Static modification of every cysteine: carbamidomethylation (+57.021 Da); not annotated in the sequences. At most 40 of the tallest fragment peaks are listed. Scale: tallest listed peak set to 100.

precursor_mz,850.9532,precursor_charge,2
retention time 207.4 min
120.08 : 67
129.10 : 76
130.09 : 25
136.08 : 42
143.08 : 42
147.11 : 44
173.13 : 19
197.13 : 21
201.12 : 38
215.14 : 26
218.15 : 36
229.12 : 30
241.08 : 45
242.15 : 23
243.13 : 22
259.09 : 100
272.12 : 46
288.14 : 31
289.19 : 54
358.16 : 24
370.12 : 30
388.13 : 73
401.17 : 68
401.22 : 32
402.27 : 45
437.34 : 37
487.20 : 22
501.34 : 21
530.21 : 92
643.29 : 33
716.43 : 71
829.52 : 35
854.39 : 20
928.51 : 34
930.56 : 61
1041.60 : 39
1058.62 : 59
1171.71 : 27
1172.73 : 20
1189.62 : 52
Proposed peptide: (+43.01)-VEEEIQTLSQVLAAK
Probability: 99%
Molecular formula: C73H125N19O27
Calculated mass: 1699.8992 Da
Precursor mass error: -4.3 ppm
Intensity explained: 73%
Bonds covered: 12 of 14
Protein match: Tumor protein D52 (TPD52, P55327)
Organism: Homo sapiens
Neutral mass: 1699.892 Da
Marked peaks: 129.10 = y1-H2O; 130.09 = y1-NH3; 143.08 = b1; 147.11 = y1; 197.13 = internal TL-H2O; 201.12 = y2-NH3; 215.14 = internal TL; 218.15 = y2; 241.08 = internal EE-H2O; 242.15 = internal IQ; 243.13 = internal EI; 259.09 = internal EE; 272.12 = b2; 289.19 = y3; 370.12 = internal EEE-H2O; 388.13 = internal EEE; 401.17 = b3; 402.27 = y4; 501.34 = y5; 530.21 = b4; 643.29 = b5; 716.43 = y7; 854.39 = b7-H2O; 930.56 = y9; 1041.60 = y10-NH3; 1058.62 = y10; 1171.71 = y11

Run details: The origin of the sample is Homo sapiens. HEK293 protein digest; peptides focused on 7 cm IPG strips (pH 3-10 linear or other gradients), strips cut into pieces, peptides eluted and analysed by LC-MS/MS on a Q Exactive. Sample details: run type: fraction series; strain: HEK293; material: cells; dose: 250 µg peptide; fraction: 01. Protease for the digest: trypsin. These are HCD spectra.